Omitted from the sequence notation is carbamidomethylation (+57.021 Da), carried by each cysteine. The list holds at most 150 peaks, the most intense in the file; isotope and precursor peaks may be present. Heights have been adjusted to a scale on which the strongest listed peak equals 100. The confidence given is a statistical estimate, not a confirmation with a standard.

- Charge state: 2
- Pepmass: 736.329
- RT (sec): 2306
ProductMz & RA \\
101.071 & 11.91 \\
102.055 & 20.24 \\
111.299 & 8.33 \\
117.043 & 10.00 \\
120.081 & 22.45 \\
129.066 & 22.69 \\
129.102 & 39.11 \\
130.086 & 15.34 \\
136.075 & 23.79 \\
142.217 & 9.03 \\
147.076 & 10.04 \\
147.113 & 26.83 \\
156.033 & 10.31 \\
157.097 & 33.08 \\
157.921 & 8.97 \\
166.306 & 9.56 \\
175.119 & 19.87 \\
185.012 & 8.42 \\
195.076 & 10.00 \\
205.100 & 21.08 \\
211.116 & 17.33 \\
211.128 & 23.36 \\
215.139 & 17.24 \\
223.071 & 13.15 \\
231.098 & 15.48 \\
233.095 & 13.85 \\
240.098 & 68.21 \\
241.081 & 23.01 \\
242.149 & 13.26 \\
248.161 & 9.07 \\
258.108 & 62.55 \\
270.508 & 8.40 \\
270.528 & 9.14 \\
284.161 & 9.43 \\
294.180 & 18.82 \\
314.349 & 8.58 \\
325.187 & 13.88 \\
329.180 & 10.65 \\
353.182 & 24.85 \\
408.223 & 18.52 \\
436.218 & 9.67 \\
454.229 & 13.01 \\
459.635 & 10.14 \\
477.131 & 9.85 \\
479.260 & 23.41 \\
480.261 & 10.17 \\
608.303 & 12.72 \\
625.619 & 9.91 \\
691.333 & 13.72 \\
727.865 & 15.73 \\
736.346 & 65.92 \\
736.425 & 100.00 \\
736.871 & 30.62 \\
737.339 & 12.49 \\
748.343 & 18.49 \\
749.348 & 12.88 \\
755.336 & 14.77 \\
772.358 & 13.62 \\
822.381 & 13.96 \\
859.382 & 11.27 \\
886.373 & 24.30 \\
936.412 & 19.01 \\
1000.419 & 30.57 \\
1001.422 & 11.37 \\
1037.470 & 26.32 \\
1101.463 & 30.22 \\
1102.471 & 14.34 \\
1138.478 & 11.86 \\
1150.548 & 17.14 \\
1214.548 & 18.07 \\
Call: EQLTNMM[Oxidation]EANFK
How sure: very strong
Elemental formula: C61H98N16O22S2
Calculated monoisotopic mass: 1470.6483 Da
Intensity explained: 48%
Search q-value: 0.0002
Source protein: Guanylate-binding protein 2-like (LOC116308679, A0A6P8JF70)
Measured neutral mass: 1470.643 Da
Peak annotations: 147.113 is y1, 294.180 is y2, 408.223 is y3, 479.260 is y4, 608.303 is y5, 755.336 is y6, 886.373 is y7, 1000.419 is y8, 1101.463 is y9, 1214.548 is y10, 258.108 is b2, 129.102 is y1-H2O, 130.086 is y1-NH3, 822.381 is y7-CH4SO, 1037.470 is y9-CH4SO, 1150.548 is y10-CH4SO, 240.098 is b2-H2O, 241.081 is b2-NH3, 353.182 is b3-H2O, 454.229 is b4-H2O, 102.055 is a1, 215.139 is int. LT, 242.149 is int. QL, 329.180 is int. LTN, 101.071 is imm. Q, 120.081 is imm. F, 480.261 is y4 13C, 1001.422 is y8 13C, 1102.471 is y9 13C

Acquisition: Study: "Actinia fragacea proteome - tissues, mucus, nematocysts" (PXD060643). In terms of species, the sample is from Actinia fragacea. Sample conditions: material: nematocysts; extract: SDT buffer protein extract, trypsin digest. The proteins underwent trypsin digestion. Measured on Q Exactive HF.